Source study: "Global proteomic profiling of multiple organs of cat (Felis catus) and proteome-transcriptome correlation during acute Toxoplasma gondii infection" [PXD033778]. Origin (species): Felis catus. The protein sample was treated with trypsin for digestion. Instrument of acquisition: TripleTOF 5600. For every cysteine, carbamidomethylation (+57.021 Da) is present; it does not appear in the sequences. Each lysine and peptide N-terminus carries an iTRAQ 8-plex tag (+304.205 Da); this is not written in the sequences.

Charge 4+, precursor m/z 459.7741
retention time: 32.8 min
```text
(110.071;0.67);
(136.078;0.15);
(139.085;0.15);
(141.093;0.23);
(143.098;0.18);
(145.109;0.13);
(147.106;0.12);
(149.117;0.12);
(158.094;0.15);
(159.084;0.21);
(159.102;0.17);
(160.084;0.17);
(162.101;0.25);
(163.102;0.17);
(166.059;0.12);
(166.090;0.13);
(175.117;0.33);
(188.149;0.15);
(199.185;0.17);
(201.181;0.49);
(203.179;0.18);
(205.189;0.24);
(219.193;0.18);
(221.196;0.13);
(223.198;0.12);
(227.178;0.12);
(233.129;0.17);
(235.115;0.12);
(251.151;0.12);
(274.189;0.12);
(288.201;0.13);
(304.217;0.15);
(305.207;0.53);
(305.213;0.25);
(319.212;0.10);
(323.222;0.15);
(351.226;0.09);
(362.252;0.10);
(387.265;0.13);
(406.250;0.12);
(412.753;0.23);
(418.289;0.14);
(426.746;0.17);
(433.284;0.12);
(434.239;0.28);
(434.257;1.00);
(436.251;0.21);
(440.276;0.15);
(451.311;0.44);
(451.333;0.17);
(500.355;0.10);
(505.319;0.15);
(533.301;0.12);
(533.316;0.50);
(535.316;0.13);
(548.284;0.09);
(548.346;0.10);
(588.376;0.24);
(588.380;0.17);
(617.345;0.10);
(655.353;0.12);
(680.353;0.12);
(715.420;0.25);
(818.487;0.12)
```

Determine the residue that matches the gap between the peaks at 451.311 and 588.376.
For a gap of 137.065, the match is histidine (H), with residue mass 137.059.

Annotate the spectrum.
[(451.311, "y1 +K"), (588.376, "y2 +H"), (434.257, "b1 +E"), (533.316, "b2 +V"), (680.353, "b3 +M[Oxidation]"), (406.250, "a1"), (505.319, "a2"), (110.071, "H immonium"), (305.207, "whole tag")]

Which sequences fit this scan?
EVM[Oxidation]ILITGAHK
Reliability: 95%

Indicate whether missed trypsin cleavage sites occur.
None.